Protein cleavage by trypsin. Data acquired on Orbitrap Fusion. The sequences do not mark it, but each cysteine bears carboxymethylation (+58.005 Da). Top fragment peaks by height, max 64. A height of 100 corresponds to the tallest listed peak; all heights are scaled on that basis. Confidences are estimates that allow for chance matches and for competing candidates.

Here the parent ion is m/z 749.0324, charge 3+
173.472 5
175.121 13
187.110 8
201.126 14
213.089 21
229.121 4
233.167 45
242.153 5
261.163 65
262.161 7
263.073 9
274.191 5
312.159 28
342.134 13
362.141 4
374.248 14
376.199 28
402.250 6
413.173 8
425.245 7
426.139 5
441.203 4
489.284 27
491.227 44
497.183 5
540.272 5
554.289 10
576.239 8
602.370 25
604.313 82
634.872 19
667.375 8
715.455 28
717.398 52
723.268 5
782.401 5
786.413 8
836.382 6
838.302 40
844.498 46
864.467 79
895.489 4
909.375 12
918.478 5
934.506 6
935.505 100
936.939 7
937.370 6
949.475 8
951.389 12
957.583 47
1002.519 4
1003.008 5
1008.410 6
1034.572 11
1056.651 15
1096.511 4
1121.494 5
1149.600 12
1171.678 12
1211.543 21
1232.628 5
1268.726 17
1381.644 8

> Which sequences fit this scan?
{"IFLPEDAYM[Oxidation]DVAFLLDNSR": "99%"}

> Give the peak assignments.
175.121 y1, 201.126 int. LD-CO, 229.121 int. LD, 233.167 a2, 261.163 b2, 263.073 int. M[Oxidation]D, 342.134 int. PED, 362.141 int. M[Oxidation]DV, 374.248 b3, 376.199 y3, 413.173 int. PEDA, 426.139 int. YM[Oxidation]D, 491.227 y4, 576.239 int. PEDAY, 604.313 y5, 717.398 y6, 723.268 int. PEDAYM[Oxidation], 786.413 b7, 864.467 y7, 918.478 y8-NH3, 935.505 y8, 949.475 b8, 1034.572 y9, 1096.511 b9, 1149.600 y10, 1211.543 b10, 1381.644 b12

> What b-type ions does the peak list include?
b2, b3, b7, b8, b9, b10 and b12.

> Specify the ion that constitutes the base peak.
Identity of m/z 935.505: y8 - the last 8 residues (AFLLDNSR), charge 1+.

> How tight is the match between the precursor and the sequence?
The m/z calculates to 749.0330, so the error is -0.8 ppm.